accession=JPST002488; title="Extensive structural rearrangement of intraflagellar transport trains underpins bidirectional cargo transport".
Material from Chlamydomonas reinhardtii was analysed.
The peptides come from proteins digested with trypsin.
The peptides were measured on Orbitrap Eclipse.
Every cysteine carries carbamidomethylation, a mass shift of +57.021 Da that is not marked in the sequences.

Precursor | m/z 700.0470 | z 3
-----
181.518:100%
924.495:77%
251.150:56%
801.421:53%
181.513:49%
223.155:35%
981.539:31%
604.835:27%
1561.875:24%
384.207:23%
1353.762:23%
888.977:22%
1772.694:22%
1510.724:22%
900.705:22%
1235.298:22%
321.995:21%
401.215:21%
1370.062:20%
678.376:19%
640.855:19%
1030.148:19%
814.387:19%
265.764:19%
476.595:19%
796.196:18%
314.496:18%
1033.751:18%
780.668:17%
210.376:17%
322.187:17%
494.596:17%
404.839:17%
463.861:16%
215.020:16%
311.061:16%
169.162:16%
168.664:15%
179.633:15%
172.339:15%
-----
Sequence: HLAVGRHPSLASAPGTGGSLGR
Confidence: tentative
Observed mass: 2097.119 Da
Peak assignments:
-----
181.518:100% [none]
924.495:77% [y20^2]
251.150:56% [b2]
801.421:53% [y9]
181.513:49% [none]
223.155:35% [a2]
981.539:31% [none]
604.835:27% [b12-H2O^2]
1561.875:24% [none]
384.207:23% [none]
1353.762:23% [none]
888.977:22% [y19^2]
1772.694:22% [none]
1510.724:22% [none]
900.705:22% [none]
1235.298:22% [none]
321.995:21% [none]
401.215:21% [y9^2]
1370.062:20% [none]
678.376:19% [none]
640.855:19% [none]
1030.148:19% [none]
814.387:19% [none]
265.764:19% [none]
476.595:19% [none]
796.196:18% [none]
314.496:18% [none]
1033.751:18% [none]
780.668:17% [none]
210.376:17% [none]
322.187:17% [b3]
494.596:17% [none]
404.839:17% [none]
463.861:16% [none]
215.020:16% [none]
311.061:16% [none]
169.162:16% [none]
168.664:15% [none]
179.633:15% [none]
172.339:15% [none]
-----